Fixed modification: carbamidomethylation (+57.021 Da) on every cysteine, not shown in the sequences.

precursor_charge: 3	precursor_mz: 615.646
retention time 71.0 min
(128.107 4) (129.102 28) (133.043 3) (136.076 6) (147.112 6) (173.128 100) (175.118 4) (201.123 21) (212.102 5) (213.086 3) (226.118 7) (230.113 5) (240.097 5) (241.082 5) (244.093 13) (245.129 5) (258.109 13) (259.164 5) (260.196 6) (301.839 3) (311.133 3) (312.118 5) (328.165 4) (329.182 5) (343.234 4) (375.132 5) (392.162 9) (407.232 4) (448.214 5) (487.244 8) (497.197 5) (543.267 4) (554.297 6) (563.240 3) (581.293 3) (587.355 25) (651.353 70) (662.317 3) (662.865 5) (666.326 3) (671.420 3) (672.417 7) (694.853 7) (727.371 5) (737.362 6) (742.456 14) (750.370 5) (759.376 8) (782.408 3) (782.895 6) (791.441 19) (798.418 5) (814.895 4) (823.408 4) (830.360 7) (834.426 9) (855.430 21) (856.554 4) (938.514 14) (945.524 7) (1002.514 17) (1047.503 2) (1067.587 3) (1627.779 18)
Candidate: SLQEAADKFGFPFM(+15.99)LK
Confidence: secure, 99%
Chemical formula: C86H129N19O24S
Intensity explained: 63%
Observed mass: 1843.916 Da
Order not shown by the fragments: S1-L2, E4-K8, F9-G10
Marked peaks: 129.102 [y1-H2O] | 147.112 [y1] | 173.128 [a2] | 201.123 [b2] | 230.113 [QE-CO internal] | 240.097 [QE-H2O internal] | 245.129 [FP internal] | 258.109 [QE internal] | 260.196 [y2] | 329.182 [b3] | 343.234 [y3-CH4SO] | 392.162 [PFM(+15.99) internal] | 407.232 [y3] | 554.297 [y4] | 587.355 [y5-CH4SO] | 651.353 [y5] | 750.370 [y13-NH3++] | 791.441 [y7-CH4SO] | 798.418 [y6] | 938.514 [y8-CH4SO] | 1002.514 [y8] | 1047.503 [b10] | 1627.779 [y14-NH3]
Further peaks fit a co-eluting peptide: DAGMIAGLNVLR (2+), giving 175.118 [y1] | 244.093 [b3] | 375.132 [b4] | 671.420 [y6] | 742.456 [y7]

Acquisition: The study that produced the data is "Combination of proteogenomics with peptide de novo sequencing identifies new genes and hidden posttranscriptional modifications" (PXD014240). This sample is of Sordaria macrospora origin. The peptides result from digestion with trypsin.